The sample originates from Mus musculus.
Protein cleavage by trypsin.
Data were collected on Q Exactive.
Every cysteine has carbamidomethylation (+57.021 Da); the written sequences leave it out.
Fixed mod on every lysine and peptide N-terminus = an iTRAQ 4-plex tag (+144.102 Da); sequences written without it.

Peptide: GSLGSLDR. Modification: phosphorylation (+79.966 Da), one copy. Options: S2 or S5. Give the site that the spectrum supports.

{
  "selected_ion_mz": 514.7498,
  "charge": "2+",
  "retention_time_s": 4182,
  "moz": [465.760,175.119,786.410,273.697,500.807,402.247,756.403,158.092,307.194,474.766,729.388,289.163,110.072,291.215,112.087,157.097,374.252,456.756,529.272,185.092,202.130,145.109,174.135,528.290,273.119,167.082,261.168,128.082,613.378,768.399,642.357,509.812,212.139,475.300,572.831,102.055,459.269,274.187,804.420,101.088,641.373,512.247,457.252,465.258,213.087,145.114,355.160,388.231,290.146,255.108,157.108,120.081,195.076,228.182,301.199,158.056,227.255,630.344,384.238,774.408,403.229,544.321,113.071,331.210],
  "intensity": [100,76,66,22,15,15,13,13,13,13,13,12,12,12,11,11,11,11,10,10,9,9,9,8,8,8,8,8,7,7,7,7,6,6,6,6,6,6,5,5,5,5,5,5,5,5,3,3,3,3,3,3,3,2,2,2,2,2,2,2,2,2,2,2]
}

Placement on S5 fits b2 at 289.163, b3 at 402.247 and b4 at 459.269; placement on S2 does not. The site is S5: GSLGS[+79.9663]LDR.

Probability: 0.99
Marked peaks:
112.087: imm. R-NH3
145.109: cleaved tag
157.108: y1-H2O
158.092: y1-NH3
174.135: a1
175.119: y1
202.130: b1
261.168: a2
273.119: y2-NH3
289.163: b2
290.146: y2
374.252: a3
384.238: b3-H2O
402.247: b3
403.229: y3
459.269: b4
465.760: precursor-H3PO4++
528.290: b5-H3PO4
529.272: y5-H3PO4
641.373: b6-H3PO4
642.357: y6-H3PO4
729.388: y7-H3PO4
756.403: b7-H3PO4